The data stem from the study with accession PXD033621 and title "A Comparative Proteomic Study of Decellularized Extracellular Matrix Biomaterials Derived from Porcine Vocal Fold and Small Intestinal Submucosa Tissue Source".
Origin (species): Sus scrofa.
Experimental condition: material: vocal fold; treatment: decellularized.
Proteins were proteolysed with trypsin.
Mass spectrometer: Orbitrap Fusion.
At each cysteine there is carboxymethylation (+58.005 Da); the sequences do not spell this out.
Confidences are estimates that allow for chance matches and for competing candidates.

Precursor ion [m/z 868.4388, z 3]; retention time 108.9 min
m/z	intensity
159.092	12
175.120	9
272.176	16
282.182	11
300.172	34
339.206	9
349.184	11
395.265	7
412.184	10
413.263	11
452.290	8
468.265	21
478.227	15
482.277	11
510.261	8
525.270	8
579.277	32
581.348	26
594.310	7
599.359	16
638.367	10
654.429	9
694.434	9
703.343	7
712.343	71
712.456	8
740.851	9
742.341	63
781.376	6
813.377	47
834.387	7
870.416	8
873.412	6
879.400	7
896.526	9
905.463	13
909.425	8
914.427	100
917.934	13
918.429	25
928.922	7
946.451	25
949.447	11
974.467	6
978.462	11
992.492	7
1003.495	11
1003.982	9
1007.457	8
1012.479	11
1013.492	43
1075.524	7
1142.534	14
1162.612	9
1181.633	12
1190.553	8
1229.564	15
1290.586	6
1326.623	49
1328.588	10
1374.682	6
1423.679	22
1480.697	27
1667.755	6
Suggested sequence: IWLSVLGPAGEGPPSEVTAYTESSR
Probability correct: 99%
Other candidates: none close
Modifications: none; Formula: C116H179N29O39; Calculated monoisotopic mass: 2602.2915 Da; Precursor mass error: +1.2 ppm; Intensity explained: 69%; Cleavages seen: 16 of 24; Precursor neutral mass: 2602.295 Da; Order taken from the database: I1-W2, L3-V5, L6-G7, P8-E11
Assigned peaks: 175.120: y1+, 349.184: y3+, 478.227: y4+, 579.277: y5+, 742.341: y6+, 813.377: y7+, 914.427: y8+, 1013.492: y9+, 1142.534: y10+, 1229.564: y11+, 1326.623: y12+, 1423.679: y13+, 712.343: y13++, 1480.697: y14+, 740.851: y14++, 917.934: y18++, 300.172: b2+, 599.359: b5+, 703.343: y13-H2O++, 909.425: y18-NH3++, 482.277: b4-H2O+, 581.348: b5-H2O+, 694.434: b6-H2O+, 272.176: a2+, 339.206: internal LGPA, 412.184: internal PAGEG, 510.261: internal PPSEV, 159.092: immonium W, 918.429: y18++ 13C